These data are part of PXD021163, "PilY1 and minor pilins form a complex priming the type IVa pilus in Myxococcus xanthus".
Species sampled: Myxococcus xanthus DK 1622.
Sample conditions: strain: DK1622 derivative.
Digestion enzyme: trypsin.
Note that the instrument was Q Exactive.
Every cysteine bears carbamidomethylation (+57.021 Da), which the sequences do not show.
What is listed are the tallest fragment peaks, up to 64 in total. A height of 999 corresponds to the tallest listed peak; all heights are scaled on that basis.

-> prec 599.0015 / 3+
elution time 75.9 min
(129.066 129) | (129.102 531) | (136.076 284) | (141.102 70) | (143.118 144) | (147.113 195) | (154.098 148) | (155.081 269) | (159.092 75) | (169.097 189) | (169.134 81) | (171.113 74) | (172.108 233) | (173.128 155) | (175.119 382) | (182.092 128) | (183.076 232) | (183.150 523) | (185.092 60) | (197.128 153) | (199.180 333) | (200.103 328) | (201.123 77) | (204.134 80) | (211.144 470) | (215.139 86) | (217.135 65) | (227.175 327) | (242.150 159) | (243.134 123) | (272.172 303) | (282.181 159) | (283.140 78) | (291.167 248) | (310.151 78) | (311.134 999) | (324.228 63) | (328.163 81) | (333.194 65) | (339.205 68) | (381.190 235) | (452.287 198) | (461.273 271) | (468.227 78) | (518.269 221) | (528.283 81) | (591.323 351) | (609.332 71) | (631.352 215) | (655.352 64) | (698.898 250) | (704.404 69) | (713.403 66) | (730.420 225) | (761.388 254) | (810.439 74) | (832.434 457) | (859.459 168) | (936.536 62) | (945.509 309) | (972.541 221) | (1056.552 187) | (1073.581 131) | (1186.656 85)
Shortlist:
1) QAQAPLIQLAYHGISGK (confidence 0.99)
Modified residues: none
Elemental formula: C81H131N23O23
Calculated monoisotopic mass: 1793.9788 Da
Backbone bonds with an ion: 12 of 16
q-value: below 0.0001
From protein: Peptidase, M16 (Pitrilysin) family (MXAN_0791, Q1DE69)
Residues: 294-310
Residues the ladder does not order: Q1-A2, P5-L6, Y11-H12, G13-I14
Peak annotations:
(129.066 129) "none" | (129.102 531) "y1-H2O" | (136.076 284) "imm Y" | (141.102 70) "internal-AP-CO" | (143.118 144) "internal-GI-CO" | (147.113 195) "y1" | (154.098 148) "none" | (155.081 269) "none" | (159.092 75) "none" | (169.097 189) "internal-AP" | (169.134 81) "none" | (171.113 74) "internal-GI" | (172.108 233) "a2" | (173.128 155) "internal-IS-CO" | (175.119 382) "none" | (182.092 128) "b2-H2O" | (183.076 232) "b2-NH3" | (183.150 523) "internal-PL-CO" | (185.092 60) "none" | (197.128 153) "none" | (199.180 333) "none" | (200.103 328) "b2" | (201.123 77) "internal-IS" | (204.134 80) "y2" | (211.144 470) "internal-PL" | (215.139 86) "none" | (217.135 65) "none" | (227.175 327) "none" | (242.150 159) "internal-IQ" | (243.134 123) "none" | (272.172 303) "none" | (282.181 159) "internal-APL" | (283.140 78) "none" | (291.167 248) "y3" | (310.151 78) "b3-H2O" | (311.134 999) "b3-NH3" | (324.228 63) "internal-PLI" | (328.163 81) "b3" | (333.194 65) "none" | (339.205 68) "none" | (381.190 235) "b4-H2O" | (452.287 198) "internal-PLIQ" | (461.273 271) "y5" | (468.227 78) "none" | (518.269 221) "none" | (528.283 81) "y10-H2O^2" | (591.323 351) "b6-H2O" | (609.332 71) "b6" | (631.352 215) "none" | (655.352 64) "none" | (698.898 250) "y13^2" | (704.404 69) "b7-H2O" | (713.403 66) "none" | (730.420 225) "none" | (761.388 254) "y7" | (810.439 74) "none" | (832.434 457) "y8" | (859.459 168) "none" | (936.536 62) "none" | (945.509 309) "y9" | (972.541 221) "none" | (1056.552 187) "y10-NH3" | (1073.581 131) "y10" | (1186.656 85) "y11"
Likely co-fragmented peptide: LLLEVLASQGR (2+), giving 175.119 y1, 227.175 b2, 518.269 y5, 631.352 y6, 730.420 y7, 859.459 y8